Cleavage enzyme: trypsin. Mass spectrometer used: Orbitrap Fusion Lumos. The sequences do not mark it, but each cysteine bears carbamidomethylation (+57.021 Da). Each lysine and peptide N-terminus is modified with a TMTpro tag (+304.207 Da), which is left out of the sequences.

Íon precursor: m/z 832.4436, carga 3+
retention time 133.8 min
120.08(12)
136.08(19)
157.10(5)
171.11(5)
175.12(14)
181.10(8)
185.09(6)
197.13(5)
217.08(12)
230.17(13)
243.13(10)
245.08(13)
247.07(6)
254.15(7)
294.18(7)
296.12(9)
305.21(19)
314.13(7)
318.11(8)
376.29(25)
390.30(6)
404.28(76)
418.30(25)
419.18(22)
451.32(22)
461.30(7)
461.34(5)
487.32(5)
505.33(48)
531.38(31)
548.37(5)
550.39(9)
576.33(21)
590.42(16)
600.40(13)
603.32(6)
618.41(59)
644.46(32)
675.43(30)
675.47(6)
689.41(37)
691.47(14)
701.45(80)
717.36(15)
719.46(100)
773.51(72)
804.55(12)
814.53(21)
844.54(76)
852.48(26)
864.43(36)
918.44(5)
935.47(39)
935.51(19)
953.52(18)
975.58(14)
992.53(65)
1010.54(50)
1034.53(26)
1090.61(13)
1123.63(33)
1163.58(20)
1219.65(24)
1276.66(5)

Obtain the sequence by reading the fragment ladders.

Charge 3+ and m/z 832.4436 put the neutral mass of the precursor at 2494.309 Da.

Start at 19.018 (water plus a proton) and follow the y series from the C-terminus:
y1 175.12: +156.10 = R
y? 603.32: +428.20 = a gap that this step does not resolve
y? 717.36: +114.04 = N
y? 864.43: +147.07 = F
y? 935.47: +71.04 = A
y? 1034.53: +99.06 = V
y? 1163.58: +129.05 = E
y? 1276.66: +113.08 = L/I
What remains between the final y ion and the whole peptide (MH+)? 1218.66 = a gap that this step does not resolve

From a start of one proton (1.007), the b ions read from the N-terminal end:
b1 418.30: +417.29 = L/I with the terminal +304.21
b2 531.38: +113.08 = L/I
b3 644.46: +113.08 = L/I
b4 773.51: +129.05 = E
b5 844.54: +71.03 = A
b6 975.58: +131.04 = M
b7 1090.61: +115.03 = D
b8 1219.65: +129.04 = E

That gives LLLEAMDELEVAFN<428.20>R; these steps do not settle the rest. Leu and Ile weigh the same, so both are written L.

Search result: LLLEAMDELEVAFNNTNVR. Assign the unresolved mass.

428.20 = NTNV (calculated 428.202)
The whole peptide comes to 2494.306 Da, against 2494.309 measured.

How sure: very high
Identified fragments:
* 120.08 = imm. F
* 175.12 = y1
* 305.21 = tag ion
* 318.11 = int AMD
* 390.30 = a1
* 418.30 = b1
* 531.38 = b2
* 603.32 = y5
* 644.46 = b3
* 717.36 = y6
* 773.51 = b4
* 844.54 = b5
* 864.43 = y7
* 918.44 = y8-NH3
* 935.47 = y8
* 975.58 = b6
* 1034.53 = y9
* 1090.61 = b7
* 1163.58 = y10
* 1219.65 = b8
* 1276.66 = y11
Apparently also in the isolation window: GVDIYTGLLSALASVPTLPSES/3 at m/z 832.13, with y4 419.18, b2 461.30, b3 576.33, b4 689.41, b5 852.48, b6 953.52, b7 1010.54, b8 1123.63